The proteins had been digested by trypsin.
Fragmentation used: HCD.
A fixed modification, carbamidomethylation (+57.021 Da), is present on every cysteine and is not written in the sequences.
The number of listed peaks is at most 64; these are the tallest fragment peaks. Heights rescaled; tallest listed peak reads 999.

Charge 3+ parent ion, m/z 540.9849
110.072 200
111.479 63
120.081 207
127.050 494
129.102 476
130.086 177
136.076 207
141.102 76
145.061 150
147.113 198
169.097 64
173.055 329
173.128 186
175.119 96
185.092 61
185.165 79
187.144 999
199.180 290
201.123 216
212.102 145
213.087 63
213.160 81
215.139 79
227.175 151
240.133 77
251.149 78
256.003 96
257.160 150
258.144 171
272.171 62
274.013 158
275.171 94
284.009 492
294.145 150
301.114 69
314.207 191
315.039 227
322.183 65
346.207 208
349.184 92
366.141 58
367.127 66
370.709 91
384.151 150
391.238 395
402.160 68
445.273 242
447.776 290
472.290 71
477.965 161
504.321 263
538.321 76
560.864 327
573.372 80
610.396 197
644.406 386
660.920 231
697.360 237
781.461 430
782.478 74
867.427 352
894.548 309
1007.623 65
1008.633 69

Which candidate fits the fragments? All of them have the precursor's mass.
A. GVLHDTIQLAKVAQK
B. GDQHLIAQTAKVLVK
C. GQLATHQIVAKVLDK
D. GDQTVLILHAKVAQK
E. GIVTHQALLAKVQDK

D

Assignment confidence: 99%
Peak identities: 110.07 = immonium H; 129.10 = y1-H2O; 130.09 = y1-NH3; 145.06 = a2; 147.11 = y1; 173.06 = b2; 173.13 = int. TV-CO; 185.17 = int. VL-CO; 199.18 = int. LI-CO; 201.12 = int. TV; 213.16 = int. VL; 227.18 = int. LI; 251.15 = int. LH; 257.16 = y2-H2O; 258.14 = y2-NH3; 275.17 = y2; 301.11 = b3; 314.21 = int. TVL; 346.21 = y3; 384.15 = b4-H2O; 391.24 = y7++; 402.16 = b4; 445.27 = y4; 447.78 = y8++; 504.32 = y9++; 560.86 = y10++; 573.37 = y5; 610.40 = y11++; 644.41 = y6; 660.92 = y12++; 781.46 = y7; 894.55 = y8; 1007.62 = y9; 1008.63 = y9 iso1